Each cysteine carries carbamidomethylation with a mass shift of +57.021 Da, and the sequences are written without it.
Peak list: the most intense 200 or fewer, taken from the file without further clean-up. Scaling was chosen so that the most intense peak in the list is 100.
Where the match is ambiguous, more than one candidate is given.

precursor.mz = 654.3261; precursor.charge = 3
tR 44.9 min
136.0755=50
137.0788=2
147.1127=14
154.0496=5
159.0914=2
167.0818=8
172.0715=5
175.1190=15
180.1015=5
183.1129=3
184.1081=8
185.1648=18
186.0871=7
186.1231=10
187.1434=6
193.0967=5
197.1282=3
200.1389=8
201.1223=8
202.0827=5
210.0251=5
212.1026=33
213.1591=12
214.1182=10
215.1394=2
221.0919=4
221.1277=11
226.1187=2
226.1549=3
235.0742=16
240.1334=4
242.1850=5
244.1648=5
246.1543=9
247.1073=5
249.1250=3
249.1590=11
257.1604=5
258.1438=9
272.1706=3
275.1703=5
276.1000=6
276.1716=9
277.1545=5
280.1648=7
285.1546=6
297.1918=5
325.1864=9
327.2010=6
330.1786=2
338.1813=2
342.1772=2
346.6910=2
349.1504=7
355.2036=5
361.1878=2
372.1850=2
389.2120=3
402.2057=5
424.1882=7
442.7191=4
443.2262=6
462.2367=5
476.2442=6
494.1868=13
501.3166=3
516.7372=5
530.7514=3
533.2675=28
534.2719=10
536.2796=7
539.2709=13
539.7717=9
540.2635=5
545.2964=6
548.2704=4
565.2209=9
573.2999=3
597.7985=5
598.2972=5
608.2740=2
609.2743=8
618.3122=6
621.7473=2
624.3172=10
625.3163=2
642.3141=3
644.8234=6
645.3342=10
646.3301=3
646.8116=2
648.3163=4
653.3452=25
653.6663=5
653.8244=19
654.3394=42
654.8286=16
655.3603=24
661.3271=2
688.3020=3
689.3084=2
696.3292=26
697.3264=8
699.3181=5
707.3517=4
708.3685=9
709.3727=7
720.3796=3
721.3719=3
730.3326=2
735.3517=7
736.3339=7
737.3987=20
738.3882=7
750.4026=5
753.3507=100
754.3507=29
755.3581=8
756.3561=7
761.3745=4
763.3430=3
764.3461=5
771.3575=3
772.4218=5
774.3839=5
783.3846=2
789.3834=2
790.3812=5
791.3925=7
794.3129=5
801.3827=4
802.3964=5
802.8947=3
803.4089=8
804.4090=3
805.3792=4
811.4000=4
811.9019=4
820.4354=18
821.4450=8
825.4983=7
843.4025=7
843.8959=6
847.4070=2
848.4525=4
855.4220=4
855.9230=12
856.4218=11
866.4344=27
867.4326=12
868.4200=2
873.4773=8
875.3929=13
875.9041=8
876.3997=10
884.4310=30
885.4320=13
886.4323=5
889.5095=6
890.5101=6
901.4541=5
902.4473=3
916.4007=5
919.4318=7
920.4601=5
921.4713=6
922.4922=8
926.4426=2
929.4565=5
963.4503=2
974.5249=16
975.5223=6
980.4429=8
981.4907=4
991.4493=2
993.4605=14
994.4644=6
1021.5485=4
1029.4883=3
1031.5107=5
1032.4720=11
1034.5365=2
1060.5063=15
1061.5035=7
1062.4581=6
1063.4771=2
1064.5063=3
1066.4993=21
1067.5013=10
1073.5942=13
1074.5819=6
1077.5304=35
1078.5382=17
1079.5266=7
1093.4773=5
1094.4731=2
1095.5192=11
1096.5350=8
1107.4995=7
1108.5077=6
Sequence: FKGQYLM(ox)PNIGYGSNQK - 0.99
Modifications: oxidation on M7
Chemical formula: C88H133N23O26S
Calculated monoisotopic mass: 1959.9513 Da
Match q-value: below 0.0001
From protein: 60S ribosomal protein L32 (100115795, K7J204)
Measured neutral mass: 1959.956 Da
Fragment ions:
* 136.0755 = immonium Y
* 137.0788 = immonium Y 13C
* 147.1127 = y1
* 257.1604 = y2-H2O
* 258.1438 = y2-NH3
* 275.1703 = y2
* 276.1716 = b2
* 285.1546 = internal NIG
* 325.1864 = internal PNI
* 349.1504 = internal GQY
* 372.1850 = y3-NH3
* 389.2120 = y3
* 424.1882 = internal YLM(ox)
* 442.7191 = b7++
* 462.2367 = internal GQYL
* 476.2442 = y4
* 530.7514 = y10-NH3++
* 533.2675 = y5
* 534.2719 = y5 13C
* 539.2709 = y10++
* 539.7717 = y10++ 13C
* 548.2704 = b9++
* 624.3172 = b5
* 625.3163 = b5 13C
* 648.3163 = prec-H2O+++
* 696.3292 = y6
* 697.3264 = y6 13C
* 720.3796 = b6-NH3
* 736.3339 = y7-NH3
* 737.3987 = b6
* 753.3507 = y7
* 754.3507 = y7 13C
* 755.3581 = y7 13C2
* 756.3561 = y7 13C3
* 811.4000 = y15-CH4SO++
* 811.9019 = y15-CH4SO++ 13C
* 820.4354 = b7-CH4SO
* 821.4450 = b7-CH4SO 13C
* 843.4025 = y15++
* 866.4344 = y8
* 867.4326 = y8 13C
* 884.4310 = b7
* 885.4320 = b7 13C
* 886.4323 = b7 13C2
* 963.4503 = y9-NH3
* 981.4907 = b8
* 1060.5063 = y10-NH3
* 1061.5035 = y10-NH3 13C
* 1077.5304 = y10
* 1078.5382 = y10 13C
* 1095.5192 = b9

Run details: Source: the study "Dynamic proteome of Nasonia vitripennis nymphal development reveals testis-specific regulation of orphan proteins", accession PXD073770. The specimen is from Nasonia vitripennis. Digestion protease: trypsin. The instrument was Q Exactive HF.